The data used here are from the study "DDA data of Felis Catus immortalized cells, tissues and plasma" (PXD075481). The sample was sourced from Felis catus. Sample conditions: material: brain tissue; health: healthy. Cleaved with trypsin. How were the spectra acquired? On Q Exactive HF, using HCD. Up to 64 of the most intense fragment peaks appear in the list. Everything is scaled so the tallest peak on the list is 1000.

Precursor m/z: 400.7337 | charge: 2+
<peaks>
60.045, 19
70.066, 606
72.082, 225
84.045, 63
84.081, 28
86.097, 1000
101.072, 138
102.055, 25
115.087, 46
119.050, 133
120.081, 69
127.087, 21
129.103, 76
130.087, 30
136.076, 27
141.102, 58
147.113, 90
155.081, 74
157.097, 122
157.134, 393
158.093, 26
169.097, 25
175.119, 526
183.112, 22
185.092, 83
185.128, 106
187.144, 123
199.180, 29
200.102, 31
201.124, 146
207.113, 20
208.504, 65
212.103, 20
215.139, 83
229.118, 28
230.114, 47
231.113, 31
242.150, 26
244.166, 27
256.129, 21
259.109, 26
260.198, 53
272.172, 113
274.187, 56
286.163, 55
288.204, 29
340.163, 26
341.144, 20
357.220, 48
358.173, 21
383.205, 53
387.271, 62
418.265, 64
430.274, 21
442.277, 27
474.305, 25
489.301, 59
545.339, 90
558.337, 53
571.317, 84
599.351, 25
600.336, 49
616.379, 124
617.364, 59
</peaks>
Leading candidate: SPAASIVR
Reliability: very high, 99%
Modifications: none; Molecular formula: C34H61N11O11; Theoretical neutral mass: 799.4552 Da; Precursor mass error: -2.9 ppm; Protein: Asparagine--tRNA ligase, cytoplasmic (NARS1, A0ABI7YM19); Location: 406-413
Ions assigned: 86.097 imm(L/I) | 70.066 imm(P) | 175.119 y1 | 72.082 imm(V) | 201.124 int. SI | 616.379 y6 | 157.097 a2 | 545.339 y5 | 185.092 b2 | 387.271 y3 | 141.102 int. PA-28 | 274.187 y2 | 357.220 y7^2+ | 230.114 int. AAS | 158.093 y1-17 | 599.351 y6-17 | 169.097 int. PA | 474.305 y4 | 183.112 int. SI-18 | 256.129 b3 | 212.103 int. AAS-18 | 60.045 a1